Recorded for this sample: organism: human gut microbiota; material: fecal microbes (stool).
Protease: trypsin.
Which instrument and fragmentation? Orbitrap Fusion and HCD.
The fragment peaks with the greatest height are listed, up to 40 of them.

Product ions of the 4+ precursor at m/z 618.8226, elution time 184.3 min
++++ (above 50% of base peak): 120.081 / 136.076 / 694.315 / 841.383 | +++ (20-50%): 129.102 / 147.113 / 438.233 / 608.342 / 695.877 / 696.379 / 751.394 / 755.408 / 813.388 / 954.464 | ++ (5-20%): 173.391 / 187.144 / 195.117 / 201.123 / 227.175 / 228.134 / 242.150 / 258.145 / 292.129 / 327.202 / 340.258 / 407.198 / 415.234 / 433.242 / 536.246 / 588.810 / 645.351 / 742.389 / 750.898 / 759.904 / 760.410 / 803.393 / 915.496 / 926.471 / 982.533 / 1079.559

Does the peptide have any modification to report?
Modifications to report: none.

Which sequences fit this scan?
YRTDTGFLQTLGHNLFGIYQK 0.99

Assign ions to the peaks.
147.113 [y1 +K] | 438.233 [y3 +YQ] | 608.342 [y5 +GI] | 755.408 [y6 +F] | 982.533 [y8 +NL] | 588.810 [y10^2 +GH] | 645.351 [y11^2 +L] | 695.877 [y12^2 +T] | 759.904 [y13^2 +Q] | 536.246 [b4] | 694.315 [b6 +TG] | 841.383 [b7 +F] | 954.464 [b8 +L] | 129.102 [y1-H2O] | 258.145 [y2-NH3] | 750.898 [y13-H2O^2] | 751.394 [y13-NH3^2] | 813.388 [a7] | 926.471 [a8] | 228.134 [internal NL] | 242.150 [internal LQ] | 292.129 [internal YQ] | 120.081 [imm. F] | 136.076 [imm. Y] | 696.379 [y12^2 isotope] | 760.410 [y13^2 isotope]

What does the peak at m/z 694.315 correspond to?
m/z 694.315 is identified as b6, representing the first 6 residues (YRTDTG), charge 1+.

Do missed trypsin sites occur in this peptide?
Count: 1. Location: after R2.

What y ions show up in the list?
y1, y3, y5, y6, y8, y10, y11, y12 and y13.

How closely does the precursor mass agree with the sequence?
Theoretical m/z = 618.8222, thus error = +0.6 ppm.